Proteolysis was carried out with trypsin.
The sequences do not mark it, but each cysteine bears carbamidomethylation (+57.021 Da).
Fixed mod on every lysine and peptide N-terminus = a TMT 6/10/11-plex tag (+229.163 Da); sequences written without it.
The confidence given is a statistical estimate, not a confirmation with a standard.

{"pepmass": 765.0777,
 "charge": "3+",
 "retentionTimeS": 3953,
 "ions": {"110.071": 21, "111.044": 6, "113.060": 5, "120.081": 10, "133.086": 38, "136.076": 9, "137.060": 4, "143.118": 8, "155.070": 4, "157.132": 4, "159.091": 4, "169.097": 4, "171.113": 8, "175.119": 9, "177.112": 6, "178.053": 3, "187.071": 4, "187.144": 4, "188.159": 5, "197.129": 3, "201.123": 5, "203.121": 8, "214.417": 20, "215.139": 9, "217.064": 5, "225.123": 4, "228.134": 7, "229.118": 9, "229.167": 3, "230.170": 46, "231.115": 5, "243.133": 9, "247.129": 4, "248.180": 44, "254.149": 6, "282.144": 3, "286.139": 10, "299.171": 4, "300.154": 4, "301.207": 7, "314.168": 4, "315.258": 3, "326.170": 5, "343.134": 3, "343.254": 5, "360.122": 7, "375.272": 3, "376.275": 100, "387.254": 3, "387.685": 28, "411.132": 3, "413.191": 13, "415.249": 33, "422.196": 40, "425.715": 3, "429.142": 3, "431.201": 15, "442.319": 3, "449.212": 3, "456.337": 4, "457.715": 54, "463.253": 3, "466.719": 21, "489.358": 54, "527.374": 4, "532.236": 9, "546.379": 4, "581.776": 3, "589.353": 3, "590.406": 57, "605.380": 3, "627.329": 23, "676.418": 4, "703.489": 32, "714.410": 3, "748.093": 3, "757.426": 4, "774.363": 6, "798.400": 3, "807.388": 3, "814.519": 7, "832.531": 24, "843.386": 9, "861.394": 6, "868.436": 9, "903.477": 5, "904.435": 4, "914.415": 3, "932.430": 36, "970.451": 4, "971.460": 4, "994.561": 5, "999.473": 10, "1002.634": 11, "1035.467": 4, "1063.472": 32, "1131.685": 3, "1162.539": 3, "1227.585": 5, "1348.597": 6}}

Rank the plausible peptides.
ANPDM(ox)SAMVEGIELTLK (prob. 0.99)

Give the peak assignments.
143.118 internal-GI-CO, 171.113 internal-GI, 187.071 internal-EG, 187.144 internal-LT-CO, 197.129 internal-LT-H2O, 201.123 internal-VE-CO, 203.121 internal-MV-CO, 215.139 internal-LT, 225.123 internal-IE-H2O, 229.118 internal-VE, 230.170 whole tag, 231.115 internal-MV, 243.133 internal-IE, 282.144 internal-EGI-H2O, 286.139 internal-VEG, 300.154 internal-EGI, 301.207 b1, 360.122 internal-PDM(ox), 376.275 y1, 387.254 a2, 415.249 b2, 489.358 y2, 590.406 y3, 627.329 b4, 703.489 y4, 774.363 b5, 814.519 y5-H2O, 832.531 y5, 843.386 b6-H2O, 861.394 b6, 868.436 b7-CH4SO, 904.435 a7, 914.415 b7-H2O, 932.430 b7, 999.473 b8-CH4SO, 1002.634 y7, 1063.472 b8, 1131.685 y8, 1162.539 b9, 1227.585 b10-CH4SO, 1348.597 b11

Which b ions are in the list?
b1, b2, b4, b5, b6, b7, b8, b9 and b11.

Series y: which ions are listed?
y1, y2, y3, y4, y5, y7 and y8.

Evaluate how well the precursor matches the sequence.
The expected m/z is 765.0776, making the error +0.1 ppm.